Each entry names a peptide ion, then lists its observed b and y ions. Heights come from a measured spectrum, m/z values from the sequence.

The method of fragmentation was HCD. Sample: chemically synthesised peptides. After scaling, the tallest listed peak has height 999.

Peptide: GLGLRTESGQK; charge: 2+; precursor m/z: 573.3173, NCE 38
BEGIN PEAKS
'147.113': 707 y1
'171.113': 361 b2
'228.134': 211 b3
'275.171': 54 y2
'332.193': 108 y3
'341.218': 34 b4
'403.212': 10 y7^2
'419.225': 224 y4
'459.754': 10 y8^2
'488.265': 108 y9^2
'497.319': 177 b5
'544.807': 58 y10^2
'548.267': 81 y5
'598.367': 68 b6
'649.315': 97 y6
'727.410': 560 b7
'805.416': 66 y7
'814.442': 280 b8
'871.463': 999 b9
'918.500': 35 y8
'975.522': 314 y9
'999.522': 662 b10
END PEAKS

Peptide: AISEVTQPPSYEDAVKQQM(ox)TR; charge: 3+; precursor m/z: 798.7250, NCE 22
BEGIN PEAKS
'185.128': 29 b2
'272.160': 16 b3
'401.203': 55 b4
'500.271': 73 b5
'601.319': 39 b6
'729.378': 89 b7
'736.346': 11 y12^2
'784.872': 34 y13^2
'807.414': 6 y6
'826.430': 6 b8
'833.399': 999 y14^2
'897.428': 81 y15^2
'922.457': 5 b17^2
'947.952': 308 y16^2
'997.486': 72 y17^2
'1062.007': 20 y18^2
'1105.523': 78 y19^2
END PEAKS

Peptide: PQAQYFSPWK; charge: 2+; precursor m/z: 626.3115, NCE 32
BEGIN PEAKS
'147.113': 220 y1
'226.119': 999 b2
'297.156': 334 b3
'333.192': 105 y2
'425.214': 178 b4
'430.245': 554 y3
'517.277': 337 y4
'577.785': 53 y9^2
'588.278': 95 b5
'664.345': 182 y5
'735.346': 76 b6
'822.378': 106 b7
'827.409': 252 y6
'955.467': 167 y7
'1026.504': 772 y8
'1154.563': 160 y9
END PEAKS

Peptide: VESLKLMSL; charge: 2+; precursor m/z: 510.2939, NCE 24
BEGIN PEAKS
'132.102': 231 y1
'219.134': 264 y2
'229.118': 632 b2
'316.150': 51 b3
'444.747': 42 b8^2
'591.353': 101 y5
'670.413': 41 b6
'704.438': 83 y6
'791.470': 999 y7
'801.454': 173 b7
'888.486': 125 b8
'920.512': 187 y8
END PEAKS

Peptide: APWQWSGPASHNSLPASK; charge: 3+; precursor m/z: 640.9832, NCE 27
BEGIN PEAKS
'147.113': 373 y1
'169.097': 397 b2
'234.145': 159 y2
'355.176': 153 b3
'402.235': 318 y4
'427.230': 182 y8^2
'483.235': 276 b4
'554.791': 107 y11^2
'583.302': 345 y12^2
'602.351': 127 y6
'626.818': 551 y13^2
'716.394': 201 y7
'719.857': 999 y14^2
'783.887': 266 y15^2
'876.926': 434 y16^2
'1108.575': 204 y11
END PEAKS

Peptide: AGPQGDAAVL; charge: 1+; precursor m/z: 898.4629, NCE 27
BEGIN PEAKS
'226.119': 157 b3
'231.170': 14 y2
'354.177': 144 b4
'411.199': 66 b5
'526.226': 378 b6
'545.293': 39 y6
'597.263': 411 b7
'668.300': 999 b8
'673.352': 17 y7
'767.368': 932 b9
'770.404': 420 y8
'827.426': 44 y9
END PEAKS

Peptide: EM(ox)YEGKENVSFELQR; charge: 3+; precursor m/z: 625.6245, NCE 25
BEGIN PEAKS
'175.119': 54 y1
'273.156': 7 y4^2
'277.085': 161 b2
'303.178': 71 y2
'346.690': 118 y5^2
'390.206': 107 y6^2
'416.262': 212 y3
'439.740': 9 y7^2
'440.149': 31 b3
'442.179': 10 b7^2
'499.200': 39 b8^2
'545.304': 403 y4
'548.734': 28 b9^2
'561.283': 15 y9^2
'569.191': 16 b4
'592.250': 23 b10^2
'625.330': 271 y10^2
'653.841': 389 y11^2
'692.373': 653 y5
'718.362': 237 y12^2
'730.306': 11 b12^2
'754.308': 8 b6
'779.405': 999 y6
'799.894': 752 y13^2
'873.412': 24 y14^2
'878.473': 75 y7
'992.516': 44 y8
'997.393': 50 b8
'1096.462': 21 b9
'1121.559': 41 y9
'1183.494': 11 b10
END PEAKS

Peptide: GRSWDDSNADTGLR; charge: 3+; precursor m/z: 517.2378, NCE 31
BEGIN PEAKS
'175.119': 193 y1
'214.130': 65 b2
'223.640': 41 y4^2
'288.203': 24 y2
'345.224': 404 y3
'359.151': 95 b6^2
'402.667': 36 b7^2
'446.272': 999 y4
'487.241': 165 b4
'495.207': 72 b9^2
'561.299': 946 y5
'602.268': 380 b5
'632.336': 538 y6
'717.295': 610 b6
'746.379': 237 y7
'804.327': 286 b7
'833.411': 26 y8
'918.370': 284 b8
'989.407': 22 b9
END PEAKS

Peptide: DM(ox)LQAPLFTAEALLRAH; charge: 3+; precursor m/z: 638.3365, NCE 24
BEGIN PEAKS
'156.077': 324 y1
'263.070': 674 b2
'376.154': 172 b3
'383.215': 108 y3
'405.235': 94 y7^2
'496.299': 150 y4
'504.212': 146 b4
'575.249': 119 b5
'669.880': 868 y12^2
'705.399': 978 y13^2
'769.428': 755 y14^2
'809.463': 125 y7
'825.970': 999 y15^2
END PEAKS

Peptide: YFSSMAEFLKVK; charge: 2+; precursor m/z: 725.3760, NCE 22
BEGIN PEAKS
'147.113': 160 y1
'246.181': 151 y2
'311.139': 540 b2
'374.276': 126 y3
'398.171': 190 b3
'485.203': 40 b4
'487.360': 76 y4
'526.794': 41 y9^2
'570.310': 700 y10^2
'616.244': 54 b5
'634.429': 141 y5
'643.844': 341 y11^2
'652.323': 16 b11^2
'687.281': 35 b6
'763.471': 210 y6
'816.323': 42 b7
'834.508': 390 y7
'963.392': 40 b8
'965.549': 189 y8
'1052.581': 244 y9
'1076.476': 65 b9
'1139.613': 999 y10
'1204.571': 43 b10
'1286.681': 57 y11
'1303.639': 184 b11
END PEAKS

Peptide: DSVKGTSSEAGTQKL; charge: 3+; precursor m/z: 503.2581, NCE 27
BEGIN PEAKS
'132.102': 186 y1
'203.066': 143 b2
'245.155': 43 y4^2
'260.197': 255 y2
'273.666': 56 y5^2
'302.135': 23 b3
'309.184': 114 y6^2
'338.169': 24 b7^2
'373.706': 33 y7^2
'381.685': 49 b8^2
'388.255': 113 y3
'446.206': 201 b9^2
'481.725': 65 b10^2
'489.303': 201 y4
'546.325': 999 y5
'560.759': 24 b12^2
'588.299': 123 b6
'603.820': 30 y12^2
'617.362': 739 y6
'653.354': 100 y13^2
'675.331': 235 b7
'688.836': 58 b14^2
'746.404': 105 y7
'762.363': 229 b8
'833.436': 39 y8
'891.405': 436 b9
END PEAKS

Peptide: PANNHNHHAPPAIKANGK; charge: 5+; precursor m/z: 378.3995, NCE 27
BEGIN PEAKS
'147.113': 66 y1
'169.097': 250 b2
'195.111': 61 y4^2
'204.134': 178 y2
'266.833': 70 y8^3
'267.625': 63 b5^2
'299.184': 487 y9^3
'308.139': 435 b8^3
'318.177': 150 y3
'324.646': 59 b6^2
'331.818': 299 b9^3
'364.169': 237 b10^3
'368.549': 176 y11^3
'389.214': 439 y4
'393.176': 437 b7^2
'399.745': 999 y8^2
'448.272': 683 y9^2
'461.705': 404 b8^2
'497.224': 448 b9^2
'517.309': 327 y5
'545.750': 146 b10^2
'629.795': 183 b12^2
'630.393': 134 y6
'701.430': 171 y7
'785.344': 331 b7
'798.483': 297 y8
'895.536': 69 y9
'993.440': 95 b9
END PEAKS

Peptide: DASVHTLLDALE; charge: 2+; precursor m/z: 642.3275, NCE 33
BEGIN PEAKS
'148.060': 680 y1
'187.071': 82 b2
'261.145': 317 y2
'274.103': 23 b3
'332.182': 16 y3
'419.227': 32 b8^2
'476.740': 117 b9^2
'510.231': 101 b5
'512.259': 31 b10^2
'611.278': 126 b6
'724.362': 189 b7
'837.446': 188 b8
'952.473': 577 b9
'1023.511': 999 b10
'1136.595': 103 b11
END PEAKS